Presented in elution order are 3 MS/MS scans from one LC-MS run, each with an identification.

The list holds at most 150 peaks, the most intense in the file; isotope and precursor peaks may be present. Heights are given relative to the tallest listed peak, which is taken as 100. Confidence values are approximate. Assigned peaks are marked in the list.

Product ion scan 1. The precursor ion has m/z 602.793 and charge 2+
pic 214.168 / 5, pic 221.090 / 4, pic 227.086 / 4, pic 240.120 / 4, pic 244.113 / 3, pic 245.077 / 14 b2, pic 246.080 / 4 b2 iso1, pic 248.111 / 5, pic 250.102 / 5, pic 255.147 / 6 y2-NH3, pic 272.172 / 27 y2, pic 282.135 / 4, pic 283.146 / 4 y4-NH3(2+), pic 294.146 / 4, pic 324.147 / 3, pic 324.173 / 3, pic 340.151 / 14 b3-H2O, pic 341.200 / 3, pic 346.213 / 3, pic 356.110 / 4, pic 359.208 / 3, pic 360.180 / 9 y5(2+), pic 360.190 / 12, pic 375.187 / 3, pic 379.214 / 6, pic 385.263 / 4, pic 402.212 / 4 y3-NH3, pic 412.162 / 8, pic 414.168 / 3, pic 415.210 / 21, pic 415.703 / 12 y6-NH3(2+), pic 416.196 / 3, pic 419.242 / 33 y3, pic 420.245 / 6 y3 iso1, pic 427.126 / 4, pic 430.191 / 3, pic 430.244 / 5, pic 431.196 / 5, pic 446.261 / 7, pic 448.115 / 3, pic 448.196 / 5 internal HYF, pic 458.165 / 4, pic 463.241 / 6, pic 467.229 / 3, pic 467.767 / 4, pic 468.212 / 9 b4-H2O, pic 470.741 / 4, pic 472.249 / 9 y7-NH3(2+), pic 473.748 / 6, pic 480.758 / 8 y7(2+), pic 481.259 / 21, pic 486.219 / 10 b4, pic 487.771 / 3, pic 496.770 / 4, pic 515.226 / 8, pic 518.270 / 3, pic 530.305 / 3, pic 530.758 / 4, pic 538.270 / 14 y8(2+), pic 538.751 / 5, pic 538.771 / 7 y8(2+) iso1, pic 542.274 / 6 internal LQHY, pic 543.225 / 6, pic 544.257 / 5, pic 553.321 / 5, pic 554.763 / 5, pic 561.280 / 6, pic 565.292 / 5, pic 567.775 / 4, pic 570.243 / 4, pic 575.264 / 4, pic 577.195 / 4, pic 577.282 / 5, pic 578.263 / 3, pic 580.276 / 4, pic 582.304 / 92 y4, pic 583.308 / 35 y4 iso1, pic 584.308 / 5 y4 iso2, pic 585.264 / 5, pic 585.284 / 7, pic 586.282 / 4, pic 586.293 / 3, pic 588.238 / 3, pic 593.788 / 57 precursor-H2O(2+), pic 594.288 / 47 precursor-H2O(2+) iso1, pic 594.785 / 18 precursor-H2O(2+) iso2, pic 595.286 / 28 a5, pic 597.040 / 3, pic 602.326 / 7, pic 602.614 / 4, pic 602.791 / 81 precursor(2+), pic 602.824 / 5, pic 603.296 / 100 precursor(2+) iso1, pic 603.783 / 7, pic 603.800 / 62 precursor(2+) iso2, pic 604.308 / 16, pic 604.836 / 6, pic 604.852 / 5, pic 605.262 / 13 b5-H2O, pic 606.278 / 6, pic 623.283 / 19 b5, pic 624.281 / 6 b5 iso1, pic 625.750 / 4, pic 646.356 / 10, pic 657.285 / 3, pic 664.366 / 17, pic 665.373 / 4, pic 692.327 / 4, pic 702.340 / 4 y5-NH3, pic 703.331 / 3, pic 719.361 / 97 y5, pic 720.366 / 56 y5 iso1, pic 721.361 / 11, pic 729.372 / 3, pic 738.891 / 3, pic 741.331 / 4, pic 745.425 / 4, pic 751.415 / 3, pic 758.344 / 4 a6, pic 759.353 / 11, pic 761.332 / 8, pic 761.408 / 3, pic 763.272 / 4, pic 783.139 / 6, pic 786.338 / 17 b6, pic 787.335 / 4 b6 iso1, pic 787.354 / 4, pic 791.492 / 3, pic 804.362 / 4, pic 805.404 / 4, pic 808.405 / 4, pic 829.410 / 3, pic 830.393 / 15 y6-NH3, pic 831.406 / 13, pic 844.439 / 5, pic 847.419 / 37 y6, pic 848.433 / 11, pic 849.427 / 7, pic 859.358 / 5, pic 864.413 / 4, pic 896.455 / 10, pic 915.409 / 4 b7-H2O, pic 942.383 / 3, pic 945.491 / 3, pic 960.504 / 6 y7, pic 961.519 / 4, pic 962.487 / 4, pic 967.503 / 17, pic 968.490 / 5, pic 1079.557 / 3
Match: EDLQHYFPR
Assignment confidence: very strong
Alternative assignments: -
Modifications: none | Share of listed intensity explained: 63%

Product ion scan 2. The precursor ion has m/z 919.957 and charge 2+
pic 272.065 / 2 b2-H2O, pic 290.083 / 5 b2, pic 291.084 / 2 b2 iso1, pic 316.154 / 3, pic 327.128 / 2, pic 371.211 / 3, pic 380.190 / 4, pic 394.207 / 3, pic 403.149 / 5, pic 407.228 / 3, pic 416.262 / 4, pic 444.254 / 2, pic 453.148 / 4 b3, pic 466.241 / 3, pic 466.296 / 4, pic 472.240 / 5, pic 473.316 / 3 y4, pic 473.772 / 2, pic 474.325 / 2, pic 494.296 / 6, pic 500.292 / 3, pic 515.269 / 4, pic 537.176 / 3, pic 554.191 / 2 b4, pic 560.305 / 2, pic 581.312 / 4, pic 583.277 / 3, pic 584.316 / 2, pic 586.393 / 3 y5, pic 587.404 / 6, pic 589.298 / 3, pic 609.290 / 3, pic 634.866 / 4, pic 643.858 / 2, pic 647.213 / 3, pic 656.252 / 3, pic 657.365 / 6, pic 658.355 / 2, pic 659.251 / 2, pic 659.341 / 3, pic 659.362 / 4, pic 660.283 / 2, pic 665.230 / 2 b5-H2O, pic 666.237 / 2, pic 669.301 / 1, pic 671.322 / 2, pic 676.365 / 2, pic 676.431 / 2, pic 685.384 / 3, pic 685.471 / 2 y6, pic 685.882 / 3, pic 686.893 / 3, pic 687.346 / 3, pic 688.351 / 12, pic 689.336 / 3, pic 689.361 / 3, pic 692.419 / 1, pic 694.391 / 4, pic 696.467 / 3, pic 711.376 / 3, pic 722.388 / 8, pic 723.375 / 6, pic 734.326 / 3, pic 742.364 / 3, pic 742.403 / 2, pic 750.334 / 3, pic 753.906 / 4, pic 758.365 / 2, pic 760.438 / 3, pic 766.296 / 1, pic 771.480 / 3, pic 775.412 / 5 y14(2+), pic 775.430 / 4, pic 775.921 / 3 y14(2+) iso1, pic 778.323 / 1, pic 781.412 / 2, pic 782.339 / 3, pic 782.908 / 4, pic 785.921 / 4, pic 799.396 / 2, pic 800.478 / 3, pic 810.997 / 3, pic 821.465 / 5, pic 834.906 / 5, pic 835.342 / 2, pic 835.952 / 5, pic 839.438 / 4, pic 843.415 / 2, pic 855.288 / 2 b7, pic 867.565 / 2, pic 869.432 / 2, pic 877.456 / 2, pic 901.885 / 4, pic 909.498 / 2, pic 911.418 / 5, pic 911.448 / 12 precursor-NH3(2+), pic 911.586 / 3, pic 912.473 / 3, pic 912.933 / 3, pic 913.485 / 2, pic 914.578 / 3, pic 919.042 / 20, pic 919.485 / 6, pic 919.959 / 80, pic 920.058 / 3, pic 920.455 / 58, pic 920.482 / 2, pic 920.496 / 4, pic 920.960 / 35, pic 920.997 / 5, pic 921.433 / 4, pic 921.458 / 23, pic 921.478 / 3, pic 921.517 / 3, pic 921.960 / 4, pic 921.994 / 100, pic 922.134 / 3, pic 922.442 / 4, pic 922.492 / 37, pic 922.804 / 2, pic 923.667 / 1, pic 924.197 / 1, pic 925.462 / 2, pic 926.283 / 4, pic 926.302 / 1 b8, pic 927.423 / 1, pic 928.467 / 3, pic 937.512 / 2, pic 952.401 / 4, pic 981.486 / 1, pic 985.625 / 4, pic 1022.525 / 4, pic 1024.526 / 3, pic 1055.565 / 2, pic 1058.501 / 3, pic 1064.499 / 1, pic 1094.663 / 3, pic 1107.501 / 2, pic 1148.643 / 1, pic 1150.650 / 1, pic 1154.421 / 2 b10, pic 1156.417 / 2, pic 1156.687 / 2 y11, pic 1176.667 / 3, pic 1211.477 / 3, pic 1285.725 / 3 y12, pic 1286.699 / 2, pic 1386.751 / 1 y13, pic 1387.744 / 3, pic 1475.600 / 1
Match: C(+57.02)EYTEGDALDVLGLKR
Assignment confidence: strong
Alternative assignments: -
Modifications: carbamidomethylation on C1 | Share of listed intensity explained: 7%

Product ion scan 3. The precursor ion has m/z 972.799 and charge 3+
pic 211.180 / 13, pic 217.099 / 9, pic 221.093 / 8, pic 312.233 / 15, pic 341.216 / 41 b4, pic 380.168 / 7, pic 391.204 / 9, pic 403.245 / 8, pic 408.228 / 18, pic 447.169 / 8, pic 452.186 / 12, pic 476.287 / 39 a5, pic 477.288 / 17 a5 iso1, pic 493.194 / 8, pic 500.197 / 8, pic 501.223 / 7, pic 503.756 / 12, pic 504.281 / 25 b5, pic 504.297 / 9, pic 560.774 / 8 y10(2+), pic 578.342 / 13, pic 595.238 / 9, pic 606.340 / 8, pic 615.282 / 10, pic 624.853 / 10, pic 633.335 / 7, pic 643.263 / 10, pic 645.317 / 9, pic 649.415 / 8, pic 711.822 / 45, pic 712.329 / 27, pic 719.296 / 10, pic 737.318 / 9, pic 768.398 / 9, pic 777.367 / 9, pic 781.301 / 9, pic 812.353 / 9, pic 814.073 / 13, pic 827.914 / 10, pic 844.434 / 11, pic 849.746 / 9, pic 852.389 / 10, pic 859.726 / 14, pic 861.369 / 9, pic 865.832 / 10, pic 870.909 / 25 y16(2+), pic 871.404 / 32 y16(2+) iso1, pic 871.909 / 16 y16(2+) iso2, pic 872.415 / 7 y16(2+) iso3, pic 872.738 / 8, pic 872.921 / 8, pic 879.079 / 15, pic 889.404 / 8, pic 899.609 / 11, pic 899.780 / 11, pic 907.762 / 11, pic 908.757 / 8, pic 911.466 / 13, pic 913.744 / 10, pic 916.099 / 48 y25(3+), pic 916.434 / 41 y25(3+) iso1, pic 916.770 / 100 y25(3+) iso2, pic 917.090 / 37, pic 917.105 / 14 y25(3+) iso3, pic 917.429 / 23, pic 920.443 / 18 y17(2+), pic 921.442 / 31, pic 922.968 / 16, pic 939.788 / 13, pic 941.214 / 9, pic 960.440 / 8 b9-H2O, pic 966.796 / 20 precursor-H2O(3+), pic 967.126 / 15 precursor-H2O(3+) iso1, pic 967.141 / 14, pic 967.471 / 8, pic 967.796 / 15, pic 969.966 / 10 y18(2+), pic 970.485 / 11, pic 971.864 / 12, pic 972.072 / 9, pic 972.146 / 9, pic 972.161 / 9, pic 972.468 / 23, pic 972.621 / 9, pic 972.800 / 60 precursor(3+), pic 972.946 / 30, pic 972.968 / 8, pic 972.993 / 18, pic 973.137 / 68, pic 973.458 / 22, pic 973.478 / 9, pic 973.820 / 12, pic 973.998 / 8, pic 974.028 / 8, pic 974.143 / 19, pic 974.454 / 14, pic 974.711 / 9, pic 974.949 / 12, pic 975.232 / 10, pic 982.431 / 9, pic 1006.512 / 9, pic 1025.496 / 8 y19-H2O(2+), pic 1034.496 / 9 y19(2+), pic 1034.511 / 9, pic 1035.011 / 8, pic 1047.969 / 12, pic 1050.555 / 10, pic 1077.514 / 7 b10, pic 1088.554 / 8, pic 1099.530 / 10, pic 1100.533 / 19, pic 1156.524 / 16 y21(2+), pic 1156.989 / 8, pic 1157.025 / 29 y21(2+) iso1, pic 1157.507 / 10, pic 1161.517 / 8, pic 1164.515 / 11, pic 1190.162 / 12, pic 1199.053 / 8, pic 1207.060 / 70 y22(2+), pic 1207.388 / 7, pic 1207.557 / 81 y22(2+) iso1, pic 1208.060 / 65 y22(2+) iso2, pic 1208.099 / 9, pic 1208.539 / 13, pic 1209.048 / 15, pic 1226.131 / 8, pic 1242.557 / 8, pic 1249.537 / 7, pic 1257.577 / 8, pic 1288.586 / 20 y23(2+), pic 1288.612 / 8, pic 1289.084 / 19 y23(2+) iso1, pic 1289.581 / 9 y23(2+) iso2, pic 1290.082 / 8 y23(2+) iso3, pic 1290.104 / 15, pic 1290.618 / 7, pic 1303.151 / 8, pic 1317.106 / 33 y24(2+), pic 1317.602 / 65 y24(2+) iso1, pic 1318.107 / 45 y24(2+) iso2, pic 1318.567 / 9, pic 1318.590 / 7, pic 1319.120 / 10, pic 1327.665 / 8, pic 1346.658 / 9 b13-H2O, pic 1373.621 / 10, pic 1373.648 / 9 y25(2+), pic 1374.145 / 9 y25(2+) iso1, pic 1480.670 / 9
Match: GILGYTDEEVVSTDFIGDTHSSIFDAK
Assignment confidence: strong
Alternative assignments: -
Modifications: none | Share of listed intensity explained: 44%

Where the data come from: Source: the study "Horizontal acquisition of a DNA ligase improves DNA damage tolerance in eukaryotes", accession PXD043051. The sample was obtained from Adineta vaga. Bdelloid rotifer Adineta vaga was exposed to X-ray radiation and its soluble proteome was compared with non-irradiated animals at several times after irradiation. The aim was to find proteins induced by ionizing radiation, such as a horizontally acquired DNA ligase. Sample details: material: whole animal soluble protein extract. Proteins were proteolysed with trypsin. Instrument | timsTOF Pro.